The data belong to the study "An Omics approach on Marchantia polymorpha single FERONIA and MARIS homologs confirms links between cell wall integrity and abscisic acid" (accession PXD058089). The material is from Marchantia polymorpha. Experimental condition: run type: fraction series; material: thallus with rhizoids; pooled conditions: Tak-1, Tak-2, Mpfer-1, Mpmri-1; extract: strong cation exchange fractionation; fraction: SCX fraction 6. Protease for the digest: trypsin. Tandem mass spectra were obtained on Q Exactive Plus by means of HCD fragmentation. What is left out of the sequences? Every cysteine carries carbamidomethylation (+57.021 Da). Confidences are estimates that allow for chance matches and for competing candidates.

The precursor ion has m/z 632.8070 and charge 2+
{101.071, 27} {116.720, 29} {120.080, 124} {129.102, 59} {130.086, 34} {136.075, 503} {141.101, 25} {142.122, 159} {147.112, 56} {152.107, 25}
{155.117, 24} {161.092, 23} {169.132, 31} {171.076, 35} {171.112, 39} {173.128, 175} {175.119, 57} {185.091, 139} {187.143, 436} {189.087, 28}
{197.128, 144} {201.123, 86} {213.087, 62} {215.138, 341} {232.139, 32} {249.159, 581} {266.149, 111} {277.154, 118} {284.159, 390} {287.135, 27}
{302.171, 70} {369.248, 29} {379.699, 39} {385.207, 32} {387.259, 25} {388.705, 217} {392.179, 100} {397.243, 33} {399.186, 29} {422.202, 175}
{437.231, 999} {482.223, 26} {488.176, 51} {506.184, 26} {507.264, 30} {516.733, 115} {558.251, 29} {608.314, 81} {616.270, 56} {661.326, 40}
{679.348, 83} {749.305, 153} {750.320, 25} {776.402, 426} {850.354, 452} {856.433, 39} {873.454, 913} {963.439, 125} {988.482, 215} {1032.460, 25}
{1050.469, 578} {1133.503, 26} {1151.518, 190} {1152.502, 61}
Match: ITSITDPDGW(+31.99)K
Reliability: strong
PTMs: dioxidation on W10; Formula: C55H85N13O21; Theoretical neutral mass: 1263.5983 Da; Precursor mass error: +0.9 ppm; Share of listed intensity explained: 37%; Backbone bonds with an ion: 7 of 10; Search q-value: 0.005; Stretches of unproven order: D6-D8, G9-W10
Identified fragments:
* 129.102 = y1-H2O
* 130.086 = y1-NH3
* 147.112 = y1
* 187.143 = a2
* 197.128 = b2-H2O
* 215.138 = b2
* 284.159 = b3-H2O
* 302.171 = b3
* 397.243 = b4-H2O
* 422.202 = y3
* 482.223 = y8^2
* 488.176 = int PDGW(+31.99)
* 516.733 = y9-H2O^2
* 616.270 = y5-H2O
* 749.305 = y6
* 850.354 = y7
* 963.439 = y8
* 1032.460 = y9-H2O
* 1050.469 = y9
* 1133.503 = y10-H2O
* 1151.518 = y10